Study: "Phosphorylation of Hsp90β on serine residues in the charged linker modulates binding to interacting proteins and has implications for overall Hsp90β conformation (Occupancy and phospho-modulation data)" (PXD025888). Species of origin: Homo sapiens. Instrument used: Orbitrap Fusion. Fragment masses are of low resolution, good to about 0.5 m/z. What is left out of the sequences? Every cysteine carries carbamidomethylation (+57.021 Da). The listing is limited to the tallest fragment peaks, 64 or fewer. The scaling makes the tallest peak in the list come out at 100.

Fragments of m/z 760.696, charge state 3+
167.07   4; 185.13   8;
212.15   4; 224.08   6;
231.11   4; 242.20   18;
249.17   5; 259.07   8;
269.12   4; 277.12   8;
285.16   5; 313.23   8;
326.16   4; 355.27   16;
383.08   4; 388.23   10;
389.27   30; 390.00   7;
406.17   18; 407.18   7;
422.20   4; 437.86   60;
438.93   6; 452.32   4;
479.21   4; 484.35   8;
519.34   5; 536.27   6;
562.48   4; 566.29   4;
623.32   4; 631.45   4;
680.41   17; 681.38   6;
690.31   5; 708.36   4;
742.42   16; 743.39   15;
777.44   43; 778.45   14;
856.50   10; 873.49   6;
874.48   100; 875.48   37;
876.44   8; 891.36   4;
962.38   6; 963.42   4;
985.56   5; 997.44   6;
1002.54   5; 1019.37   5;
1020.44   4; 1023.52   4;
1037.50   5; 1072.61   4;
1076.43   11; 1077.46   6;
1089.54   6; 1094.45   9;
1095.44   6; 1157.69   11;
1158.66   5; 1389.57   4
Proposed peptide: GGGGPGGGGPGGGSAGGPSQPPGGGGPGIR[Label:13C(6)15N(4)]
How sure: confident, 99%
Other candidates: none in contention
Modifications: a heavy SILAC label on R30
Elemental formula: C86[13C]6H144N30[15N]4O34
Bonds covered: 15 of 29
Protein: Far upstream element-binding protein 2 (KHSRP, Q92945)
Residues: 41-70
Fragment assignments:
167.07   4 "unknown"; 185.13   8 "y1+";
212.15   4 "unknown"; 224.08   6 "unknown";
231.11   4 "unknown"; 242.20   18 "unknown";
249.17   5 "unknown"; 259.07   8 "unknown";
269.12   4 "unknown"; 277.12   8 "unknown";
285.16   5 "unknown"; 313.23   8 "unknown";
326.16   4 "b5+"; 355.27   16 "y3+";
383.08   4 "b6+"; 388.23   10 "unknown";
389.27   30 "y9++"; 390.00   7 "unknown";
406.17   18 "unknown"; 407.18   7 "unknown";
422.20   4 "b7-H2O+"; 437.86   60 "y10++";
438.93   6 "unknown"; 452.32   4 "y4+";
479.21   4 "b8-H2O+"; 484.35   8 "unknown";
519.34   5 "b16++"; 536.27   6 "b9-H2O+";
562.48   4 "unknown"; 566.29   4 "y6+";
623.32   4 "y7+"; 631.45   4 "unknown";
680.41   17 "y8+"; 681.38   6 "y8+ isotope";
690.31   5 "b11-H2O+"; 708.36   4 "b11+";
742.42   16 "unknown"; 743.39   15 "unknown";
777.44   43 "y9+"; 778.45   14 "y9+ isotope";
856.50   10 "y10-H2O+"; 873.49   6 "unknown";
874.48   100 "y10+"; 875.48   37 "y10+ isotope";
876.44   8 "unknown"; 891.36   4 "b14-H2O+";
962.38   6 "b15-H2O+"; 963.42   4 "unknown";
985.56   5 "y11-NH3+"; 997.44   6 "unknown";
1002.54   5 "y11+"; 1019.37   5 "unknown";
1020.44   4 "unknown"; 1023.52   4 "unknown";
1037.50   5 "b16+"; 1072.61   4 "y12-NH3+";
1076.43   11 "b17-H2O+"; 1077.46   6 "b17-H2O+ isotope";
1089.54   6 "y12+"; 1094.45   9 "b17+";
1095.44   6 "b17+ isotope"; 1157.69   11 "unknown";
1158.66   5 "unknown"; 1389.57   4 "b20-NH3+"